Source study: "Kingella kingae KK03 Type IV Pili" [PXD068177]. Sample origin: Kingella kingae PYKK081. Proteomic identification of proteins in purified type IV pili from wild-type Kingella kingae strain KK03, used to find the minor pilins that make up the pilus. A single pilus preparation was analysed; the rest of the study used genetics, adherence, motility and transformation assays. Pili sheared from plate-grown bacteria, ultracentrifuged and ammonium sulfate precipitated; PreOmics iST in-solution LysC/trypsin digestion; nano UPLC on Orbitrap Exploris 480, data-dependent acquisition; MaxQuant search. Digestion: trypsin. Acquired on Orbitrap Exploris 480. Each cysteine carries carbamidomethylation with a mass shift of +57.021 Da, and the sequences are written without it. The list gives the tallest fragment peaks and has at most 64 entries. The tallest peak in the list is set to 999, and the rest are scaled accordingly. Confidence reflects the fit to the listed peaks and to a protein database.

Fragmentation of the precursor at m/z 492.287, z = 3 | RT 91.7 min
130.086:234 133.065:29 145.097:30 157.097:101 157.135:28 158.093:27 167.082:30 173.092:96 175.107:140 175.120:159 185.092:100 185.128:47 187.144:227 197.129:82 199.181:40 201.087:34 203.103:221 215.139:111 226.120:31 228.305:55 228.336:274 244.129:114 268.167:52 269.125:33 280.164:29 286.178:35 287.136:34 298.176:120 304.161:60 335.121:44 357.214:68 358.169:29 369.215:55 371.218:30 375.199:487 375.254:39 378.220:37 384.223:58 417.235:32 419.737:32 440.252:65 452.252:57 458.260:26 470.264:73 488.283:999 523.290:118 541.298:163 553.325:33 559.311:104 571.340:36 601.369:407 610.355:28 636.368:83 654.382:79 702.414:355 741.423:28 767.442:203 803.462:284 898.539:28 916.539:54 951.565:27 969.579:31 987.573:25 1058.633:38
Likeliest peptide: TTLTAALTTILAER - 0.99
Mods: none; Chemical formula: C64H115N17O22; Calculated mass: 1473.8403 Da; Intensity explained: 72%; Bonds covered: 10 of 13; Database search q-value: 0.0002; Precursor neutral mass: 1473.839 Da; Residues whose order the peaks leave open: L3-T4
Assigned peaks: 175.12 y(1), 304.16 y(2), 375.20 y(3), 488.28 y(4), 601.37 y(5), 702.41 y(6), 803.46 y(7), 916.54 y(8), 203.10 b(2), 417.24 b(4), 559.31 b(6), 987.57 b(10), 158.09 y(1)-NH3, 287.14 y(2)-NH3, 358.17 y(3)-NH3, 898.54 y(8)-H2O, 185.09 b(2)-H2O, 298.18 b(3)-H2O, 470.26 b(5)-H2O, 541.30 b(6)-H2O, 654.38 b(7)-H2O, 175.11 a(2), 145.10 internal TA-CO, 157.14 internal AL-CO, 173.09 internal TA, 185.13 internal AL, 187.14 internal TL-CO, 197.13 internal TL-H2O, 201.09 internal AE, 215.14 internal TL, 226.12 internal TAA-H2O, 244.13 internal TAA, 268.17 internal LTA-H2O, 286.18 internal LTA, 357.21 internal LTAA